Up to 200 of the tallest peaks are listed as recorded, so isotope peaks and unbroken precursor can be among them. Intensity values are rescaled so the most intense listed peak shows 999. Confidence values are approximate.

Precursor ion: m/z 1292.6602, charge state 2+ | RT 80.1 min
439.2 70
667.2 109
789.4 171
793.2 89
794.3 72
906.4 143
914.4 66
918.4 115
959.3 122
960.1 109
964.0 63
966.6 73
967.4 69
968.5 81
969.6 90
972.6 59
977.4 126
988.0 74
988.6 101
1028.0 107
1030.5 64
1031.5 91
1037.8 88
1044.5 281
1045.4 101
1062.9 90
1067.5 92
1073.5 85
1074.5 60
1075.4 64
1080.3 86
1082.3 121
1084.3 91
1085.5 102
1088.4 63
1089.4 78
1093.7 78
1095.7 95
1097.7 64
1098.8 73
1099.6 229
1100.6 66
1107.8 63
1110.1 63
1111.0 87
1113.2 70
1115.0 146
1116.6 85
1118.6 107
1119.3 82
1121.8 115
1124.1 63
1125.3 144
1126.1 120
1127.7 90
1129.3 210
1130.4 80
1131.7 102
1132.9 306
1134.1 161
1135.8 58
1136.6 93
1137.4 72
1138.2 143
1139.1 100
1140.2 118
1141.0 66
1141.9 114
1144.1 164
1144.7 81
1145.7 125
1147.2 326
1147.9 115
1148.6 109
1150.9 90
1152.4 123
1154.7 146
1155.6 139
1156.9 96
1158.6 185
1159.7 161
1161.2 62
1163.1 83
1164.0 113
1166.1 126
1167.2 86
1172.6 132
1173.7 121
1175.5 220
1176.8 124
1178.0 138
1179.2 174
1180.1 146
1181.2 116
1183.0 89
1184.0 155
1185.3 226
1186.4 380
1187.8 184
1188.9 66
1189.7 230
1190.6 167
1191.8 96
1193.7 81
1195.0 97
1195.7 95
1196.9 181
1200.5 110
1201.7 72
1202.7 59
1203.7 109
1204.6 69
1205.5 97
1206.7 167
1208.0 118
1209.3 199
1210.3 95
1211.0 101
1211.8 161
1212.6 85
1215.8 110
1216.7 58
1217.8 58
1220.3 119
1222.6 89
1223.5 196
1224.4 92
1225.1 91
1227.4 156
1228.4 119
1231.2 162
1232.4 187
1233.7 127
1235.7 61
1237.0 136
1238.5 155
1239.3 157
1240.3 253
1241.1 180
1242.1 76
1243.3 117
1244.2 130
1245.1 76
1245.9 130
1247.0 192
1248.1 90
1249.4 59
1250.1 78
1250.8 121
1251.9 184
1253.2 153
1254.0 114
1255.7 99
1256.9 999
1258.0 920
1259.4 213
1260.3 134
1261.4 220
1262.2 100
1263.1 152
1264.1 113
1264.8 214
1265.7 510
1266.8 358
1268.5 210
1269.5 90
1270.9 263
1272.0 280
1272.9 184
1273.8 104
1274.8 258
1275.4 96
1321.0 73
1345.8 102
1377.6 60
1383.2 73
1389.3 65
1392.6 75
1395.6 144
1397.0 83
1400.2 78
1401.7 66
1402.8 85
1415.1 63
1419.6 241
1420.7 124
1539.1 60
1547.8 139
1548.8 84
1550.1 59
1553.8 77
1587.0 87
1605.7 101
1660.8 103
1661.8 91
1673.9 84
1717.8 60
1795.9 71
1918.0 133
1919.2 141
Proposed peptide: (cam)-AYFLDGSLLKETGTLESQLEANK - 0.35; something else - 0.65
Neutral mass: 2583.306 Da
Fragment annotation:
1147.2,y21++
1132.9,y10
1419.6,y13
1189.7,y11
789.4,y7
1190.6,y11 M+1
906.4,b8-H2O
1919.2,y18 M+1
1547.8,y14
1918.0,y18
1420.7,y13 M+1
918.4,y8
1148.6,b10-NH3
667.2,b5
1660.8,y15
1031.5,y9
1661.8,y15 M+1
1548.8,y14 M+1
1553.8,b14
1795.9,b16
439.2,b3
1401.7,y13-H2O

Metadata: The peptides come from proteins digested with trypsin. Fragmentation mode: CID. Fragments were measured at unit resolution, so match them within 0.5 m/z.